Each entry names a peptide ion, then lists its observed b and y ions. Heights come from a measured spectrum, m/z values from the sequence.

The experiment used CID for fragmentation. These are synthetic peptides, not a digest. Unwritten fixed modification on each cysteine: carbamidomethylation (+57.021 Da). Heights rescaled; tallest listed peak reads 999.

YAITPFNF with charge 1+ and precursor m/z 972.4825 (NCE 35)
280.129 ; intensité 20 = y2+ / 524.250 ; intensité 999 = y4+ / 546.292 ; intensité 50 = b5+ / 625.298 ; intensité 310 = y5+ / 693.361 ; intensité 80 = b6+ / 738.382 ; intensité 140 = y6+ / 807.404 ; intensité 450 = b7+

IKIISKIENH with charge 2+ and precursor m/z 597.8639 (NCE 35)
242.186 ; intensité 240 = b2+ / 270.120 ; intensité 210 = y2+ / 342.244 ; intensité 10 = b6++ / 355.270 ; intensité 290 = b3+ / 364.190 ; intensité 30 = y6++ / 399.162 ; intensité 90 = y3+ / 420.732 ; intensité 20 = y7++ / 463.308 ; intensité 20 = b8++ / 468.354 ; intensité 220 = b4+ / 477.274 ; intensité 320 = y8++
512.246 ; intensité 200 = y4+ / 520.329 ; intensité 40 = b9++ / 541.322 ; intensité 430 = y9++ / 555.386 ; intensité 150 = b5+ / 640.341 ; intensité 160 = y5+ / 683.481 ; intensité 130 = b6+ / 727.373 ; intensité 509 = y6+ / 796.565 ; intensité 140 = b7+ / 840.457 ; intensité 729 = y7+ / 925.608 ; intensité 200 = b8+
953.541 ; intensité 999 = y8+ / 1039.651 ; intensité 270 = b9+

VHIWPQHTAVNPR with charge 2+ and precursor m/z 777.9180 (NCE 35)
237.135 ; intensité 90 = b2+ / 272.172 ; intensité 40 = y2+ / 350.219 ; intensité 350 = b3+ / 386.215 ; intensité 40 = y3+ / 485.283 ; intensité 40 = y4+ / 510.273 ; intensité 120 = y9++ / 536.298 ; intensité 160 = b4+ / 556.320 ; intensité 50 = y5+ / 603.312 ; intensité 110 = y10++ / 633.351 ; intensité 20 = b5+
657.368 ; intensité 80 = y6+ / 659.854 ; intensité 280 = y11++ / 728.384 ; intensité 90 = y12++ / 761.409 ; intensité 150 = b6+ / 794.427 ; intensité 80 = y7+ / 898.468 ; intensité 50 = b7+ / 922.485 ; intensité 30 = y8+ / 999.516 ; intensité 20 = b8+ / 1019.538 ; intensité 999 = y9+ / 1070.553 ; intensité 20 = b9+
1169.621 ; intensité 70 = b10+ / 1205.617 ; intensité 440 = y10+ / 1283.664 ; intensité 40 = b11+ / 1318.702 ; intensité 150 = y11+

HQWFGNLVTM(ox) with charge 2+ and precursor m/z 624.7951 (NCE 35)
266.125 ; intensité 20 = b2+ / 267.101 ; intensité 629 = y2+ / 366.169 ; intensité 180 = y3+ / 442.214 ; intensité 20 = b7++ / 452.204 ; intensité 70 = b3+ / 479.253 ; intensité 110 = y4+ / 491.748 ; intensité 30 = b8++ / 542.272 ; intensité 130 = b9++ / 593.296 ; intensité 160 = y5+ / 599.273 ; intensité 100 = b4+
650.318 ; intensité 80 = y6+ / 656.294 ; intensité 20 = b5+ / 770.337 ; intensité 110 = b6+ / 797.386 ; intensité 80 = y7+ / 883.421 ; intensité 260 = b7+ / 982.489 ; intensité 999 = b8+ / 983.466 ; intensité 360 = y8+ / 1083.537 ; intensité 230 = b9+

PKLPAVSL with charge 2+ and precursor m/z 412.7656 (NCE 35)
132.102 ; intensité 80 = y1+ / 219.134 ; intensité 789 = y2+ / 226.155 ; intensité 140 = b2+ / 303.702 ; intensité 90 = b6++ / 318.202 ; intensité 30 = y3+ / 339.239 ; intensité 130 = b3+ / 347.218 ; intensité 270 = b7++ / 389.239 ; intensité 100 = y4+ / 436.292 ; intensité 20 = b4+ / 486.292 ; intensité 150 = y5+
507.329 ; intensité 60 = b5+ / 599.376 ; intensité 220 = y6+ / 606.397 ; intensité 999 = b6+ / 693.429 ; intensité 130 = b7+ / 727.471 ; intensité 50 = y7+

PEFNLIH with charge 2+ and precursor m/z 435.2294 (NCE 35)
156.077 ; intensité 529 = y1+ / 227.103 ; intensité 440 = b2+ / 269.161 ; intensité 100 = y2+ / 374.171 ; intensité 120 = b3+ / 382.245 ; intensité 70 = y3+ / 488.214 ; intensité 130 = b4+ / 496.288 ; intensité 110 = y4+ / 601.298 ; intensité 220 = b5+ / 643.356 ; intensité 999 = y5+ / 714.382 ; intensité 290 = b6+
772.399 ; intensité 230 = y6+

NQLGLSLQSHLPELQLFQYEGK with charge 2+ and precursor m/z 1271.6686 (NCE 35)
496.240 ; intensité 70 = y4+ / 596.328 ; intensité 20 = b11++ / 613.330 ; intensité 20 = b6+ / 624.299 ; intensité 50 = y5+ / 709.375 ; intensité 20 = b13++ / 726.414 ; intensité 20 = b7+ / 771.367 ; intensité 120 = y6+ / 854.473 ; intensité 20 = b8+ / 884.451 ; intensité 110 = y7+ / 886.489 ; intensité 10 = b16++
941.505 ; intensité 20 = b9+ / 965.507 ; intensité 10 = y16++ / 1009.023 ; intensité 90 = y17++ / 1012.510 ; intensité 80 = y8+ / 1024.052 ; intensité 10 = b18++ / 1065.565 ; intensité 50 = y18++ / 1078.564 ; intensité 160 = b10+ / 1094.076 ; intensité 150 = y19++ / 1105.584 ; intensité 20 = b19++ / 1125.594 ; intensité 120 = y9+
1150.618 ; intensité 200 = y20++ / 1170.105 ; intensité 60 = b20++ / 1191.648 ; intensité 699 = b11+ / 1198.616 ; intensité 20 = b21++ / 1214.647 ; intensité 40 = y21++ / 1254.636 ; intensité 210 = y10+ / 1288.701 ; intensité 20 = b12+ / 1351.689 ; intensité 999 = y11+ / 1417.743 ; intensité 100 = b13+ / 1464.773 ; intensité 220 = y12+
1530.828 ; intensité 100 = b14+ / 1601.832 ; intensité 130 = y13+ / 1658.886 ; intensité 110 = b15+ / 1688.864 ; intensité 180 = y14+ / 1771.970 ; intensité 100 = b16+ / 1816.923 ; intensité 40 = y15+ / 1919.039 ; intensité 80 = b17+ / 1930.007 ; intensité 50 = y16+